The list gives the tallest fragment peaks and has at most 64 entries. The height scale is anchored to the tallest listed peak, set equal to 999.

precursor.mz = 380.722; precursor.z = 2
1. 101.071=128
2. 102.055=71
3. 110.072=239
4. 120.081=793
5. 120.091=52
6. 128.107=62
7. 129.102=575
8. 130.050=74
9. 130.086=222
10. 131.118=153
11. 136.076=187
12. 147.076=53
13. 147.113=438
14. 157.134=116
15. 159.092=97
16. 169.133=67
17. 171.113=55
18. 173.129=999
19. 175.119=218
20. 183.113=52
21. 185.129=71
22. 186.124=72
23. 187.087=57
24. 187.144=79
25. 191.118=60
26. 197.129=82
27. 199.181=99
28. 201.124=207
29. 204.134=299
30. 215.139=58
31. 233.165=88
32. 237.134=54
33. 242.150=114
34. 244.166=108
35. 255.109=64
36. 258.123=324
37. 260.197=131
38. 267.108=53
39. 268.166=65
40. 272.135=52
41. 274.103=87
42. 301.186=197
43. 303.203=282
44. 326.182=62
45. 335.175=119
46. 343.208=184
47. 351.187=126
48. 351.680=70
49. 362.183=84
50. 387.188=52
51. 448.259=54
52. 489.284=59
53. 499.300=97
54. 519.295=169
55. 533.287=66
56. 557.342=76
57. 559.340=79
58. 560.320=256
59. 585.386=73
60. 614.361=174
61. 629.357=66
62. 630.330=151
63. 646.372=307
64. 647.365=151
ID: TVAWVGK
Confidence in the match: near certain
Modifications: none | Formula: C36H57N9O9 | Calculated mass: 759.4279 Da | Matched intensity: 37% | Bonds covered: 5 of 6 | From protein: Cytosol aminopeptidase domain-containing protein (DPMN_170265, A0A9D4DXI0)
What each peak is:
1. 101.071=128 [?]
2. 102.055=71 [?]
3. 110.072=239 [?]
4. 120.081=793 [?]
5. 120.091=52 [?]
6. 128.107=62 [?]
7. 129.102=575 [y1-H2O]
8. 130.050=74 [?]
9. 130.086=222 [y1-NH3]
10. 131.118=153 [?]
11. 136.076=187 [?]
12. 147.076=53 [?]
13. 147.113=438 [y1]
14. 157.134=116 [?]
15. 159.092=97 [W immonium]
16. 169.133=67 [?]
17. 171.113=55 [?]
18. 173.129=999 [a2]
19. 175.119=218 [?]
20. 183.113=52 [b2-H2O]
21. 185.129=71 [?]
22. 186.124=72 [y2-H2O]
23. 187.087=57 [?]
24. 187.144=79 [?]
25. 191.118=60 [?]
26. 197.129=82 [?]
27. 199.181=99 [?]
28. 201.124=207 [b2]
29. 204.134=299 [y2]
30. 215.139=58 [?]
31. 233.165=88 [?]
32. 237.134=54 [?]
33. 242.150=114 [?]
34. 244.166=108 [a3]
35. 255.109=64 [?]
36. 258.123=324 [?]
37. 260.197=131 [?]
38. 267.108=53 [?]
39. 268.166=65 [?]
40. 272.135=52 [?]
41. 274.103=87 [?]
42. 301.186=197 [?]
43. 303.203=282 [y3]
44. 326.182=62 [?]
45. 335.175=119 [?]
46. 343.208=184 [?]
47. 351.187=126 [?]
48. 351.680=70 [?]
49. 362.183=84 [?]
50. 387.188=52 [?]
51. 448.259=54 [?]
52. 489.284=59 [y4]
53. 499.300=97 [?]
54. 519.295=169 [?]
55. 533.287=66 [?]
56. 557.342=76 [?]
57. 559.340=79 [?]
58. 560.320=256 [y5]
59. 585.386=73 [?]
60. 614.361=174 [?]
61. 629.357=66 [?]
62. 630.330=151 [?]
63. 646.372=307 [?]
64. 647.365=151 [?]

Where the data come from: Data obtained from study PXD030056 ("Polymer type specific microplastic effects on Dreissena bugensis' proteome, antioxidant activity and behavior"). Origin (species): Dreissena rostriformis bugensis. Recorded for this sample: material: digestive gland. Proteins were proteolysed with trypsin. Which instrument? Q Exactive HF-X.